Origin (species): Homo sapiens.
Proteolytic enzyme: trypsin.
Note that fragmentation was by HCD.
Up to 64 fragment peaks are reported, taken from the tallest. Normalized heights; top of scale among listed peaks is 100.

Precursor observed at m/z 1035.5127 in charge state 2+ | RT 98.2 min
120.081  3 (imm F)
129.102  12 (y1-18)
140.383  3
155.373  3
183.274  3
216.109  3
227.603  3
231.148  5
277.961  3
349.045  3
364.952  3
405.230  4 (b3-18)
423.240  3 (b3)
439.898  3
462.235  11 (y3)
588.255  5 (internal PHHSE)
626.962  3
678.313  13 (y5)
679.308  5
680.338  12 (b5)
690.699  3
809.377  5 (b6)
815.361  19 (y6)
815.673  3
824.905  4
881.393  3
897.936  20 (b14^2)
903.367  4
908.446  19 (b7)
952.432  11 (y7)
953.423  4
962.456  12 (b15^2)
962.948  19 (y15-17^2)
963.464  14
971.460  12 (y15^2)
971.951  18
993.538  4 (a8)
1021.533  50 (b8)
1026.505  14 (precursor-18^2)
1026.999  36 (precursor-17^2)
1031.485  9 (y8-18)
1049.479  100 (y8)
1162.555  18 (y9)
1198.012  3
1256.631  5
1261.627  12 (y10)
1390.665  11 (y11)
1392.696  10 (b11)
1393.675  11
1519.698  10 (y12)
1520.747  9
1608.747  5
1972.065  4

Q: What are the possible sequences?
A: KFFQEEVIPHHSEWEK, probability 99%

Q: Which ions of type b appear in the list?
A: b3, b5, b6, b7, b8, b11, b14 and b15.

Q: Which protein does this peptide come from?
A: Long-chain specific acyl-CoA dehydrogenase, mitochondrial (ACADL, P28330), residues 66 to 81.

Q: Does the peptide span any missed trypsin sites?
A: 1 altogether: after K1.

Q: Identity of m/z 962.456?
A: The peak at m/z 962.456 comes from b15^2, that is, the first 15 residues (KFFQEEVIPHHSEWE), charge 2+.